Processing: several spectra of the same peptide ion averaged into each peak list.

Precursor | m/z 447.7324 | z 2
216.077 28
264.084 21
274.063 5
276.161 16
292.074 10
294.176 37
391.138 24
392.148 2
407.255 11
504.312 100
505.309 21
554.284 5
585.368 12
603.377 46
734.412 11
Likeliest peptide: C[+57.0215]MVPLFK [0.99]
Molecular formula: C41H67N9O9S2; Backbone bonds with an ion: 5 of 6; Stretches of unproven order: F6-K7
Peak labels: 264.084 [a2], 274.063 [b2-H2O], 276.161 [y2-H2O], 292.074 [b2], 294.176 [y2], 391.138 [b3], 392.148 [b3 isotope], 407.255 [y3], 504.312 [y4], 505.309 [y4 isotope], 603.377 [y5], 734.412 [y6]

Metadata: Origin (species): Zea mays. Fragmentation: CID.